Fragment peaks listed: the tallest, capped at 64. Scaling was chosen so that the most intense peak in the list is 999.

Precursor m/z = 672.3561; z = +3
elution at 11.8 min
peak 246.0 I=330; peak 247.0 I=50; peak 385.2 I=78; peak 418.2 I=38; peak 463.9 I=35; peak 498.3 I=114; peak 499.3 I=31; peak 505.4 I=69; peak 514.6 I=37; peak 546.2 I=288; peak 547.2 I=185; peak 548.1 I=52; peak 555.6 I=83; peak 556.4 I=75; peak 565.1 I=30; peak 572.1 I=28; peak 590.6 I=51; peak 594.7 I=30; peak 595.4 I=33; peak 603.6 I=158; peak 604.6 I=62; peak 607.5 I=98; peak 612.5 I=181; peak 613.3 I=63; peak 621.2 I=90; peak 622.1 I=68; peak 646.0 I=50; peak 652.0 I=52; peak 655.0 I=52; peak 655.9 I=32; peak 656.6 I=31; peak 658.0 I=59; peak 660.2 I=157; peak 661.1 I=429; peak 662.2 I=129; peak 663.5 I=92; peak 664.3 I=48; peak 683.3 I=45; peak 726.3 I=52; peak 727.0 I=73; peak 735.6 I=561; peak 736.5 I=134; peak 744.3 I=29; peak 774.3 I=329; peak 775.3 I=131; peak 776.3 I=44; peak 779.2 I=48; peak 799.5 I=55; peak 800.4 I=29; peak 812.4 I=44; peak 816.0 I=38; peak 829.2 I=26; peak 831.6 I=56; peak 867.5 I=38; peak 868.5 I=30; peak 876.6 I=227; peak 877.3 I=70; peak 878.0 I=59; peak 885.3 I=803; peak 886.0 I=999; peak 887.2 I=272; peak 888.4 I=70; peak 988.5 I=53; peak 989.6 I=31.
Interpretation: RVEIGKENTTIIDGAGDAR
Confidence: 0.99
Could also be: n/a
Modified residues: none
Molecular formula: C83H143N27O31
Mass error: +1.1 ppm
Residues whose order the peaks leave open: R1-E3, G5-K6, N8-T9, T10-I11, G14-A15, G16-D17, A18-R19
Identified fragments:
246.0	y2
385.2	b3
418.2	y4
498.3	b4
499.3	b4 iso1
546.2	y6
612.5	b11-H2O^2+
621.2	b11^2+
661.1	y7
662.2	y7 iso1
683.3	b6
735.6	b13^2+
774.3	y8
775.3	y8 iso1
799.5	b15^2+
812.4	b7
816.0	y16^2+
876.6	b17-H2O^2+
885.3	b17^2+
988.5	y10
989.6	y10 iso1

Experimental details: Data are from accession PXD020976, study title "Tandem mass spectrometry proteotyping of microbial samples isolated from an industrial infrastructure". Proteolysis: trypsin. The measurements were made on LTQ Orbitrap. MS2 resolution: low (0.5 m/z tolerance).